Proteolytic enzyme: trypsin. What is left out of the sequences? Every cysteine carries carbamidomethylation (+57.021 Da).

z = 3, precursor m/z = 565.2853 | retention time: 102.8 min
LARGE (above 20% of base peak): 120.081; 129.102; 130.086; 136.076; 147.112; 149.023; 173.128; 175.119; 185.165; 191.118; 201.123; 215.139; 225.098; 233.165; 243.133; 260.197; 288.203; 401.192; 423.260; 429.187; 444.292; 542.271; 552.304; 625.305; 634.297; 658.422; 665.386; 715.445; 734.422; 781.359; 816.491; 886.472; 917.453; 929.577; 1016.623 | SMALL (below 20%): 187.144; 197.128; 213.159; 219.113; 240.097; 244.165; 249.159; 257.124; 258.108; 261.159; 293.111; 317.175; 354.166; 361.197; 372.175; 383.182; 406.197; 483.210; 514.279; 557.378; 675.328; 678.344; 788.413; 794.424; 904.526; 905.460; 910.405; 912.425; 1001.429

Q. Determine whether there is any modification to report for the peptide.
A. No modification to report.

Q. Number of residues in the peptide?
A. Residues: 14.

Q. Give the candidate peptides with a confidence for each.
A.
1. HSGFLTEQEIEYIK | confident

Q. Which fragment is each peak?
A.
147.112  y1
260.197  y2
423.260  y3
552.304  y4
665.386  y5
794.424  y6
225.098  b2
429.187  b4
542.271  b5
129.102  y1-H2O
130.086  y1-NH3
905.460  y7-NH3
625.305  b6-H2O
401.192  a4
514.279  a5
354.166  internal-EIE-H2O
372.175  internal-EIE
406.197  internal-IEY
120.081  Imm-F
136.076  Imm-Y
Probably co-isolated: LSLTGTLVVAR (2+), giving y1 175.119, b2 201.123, y4 444.292, y5 557.378, y6 658.422, y7 715.445, y8 816.491, y9 929.577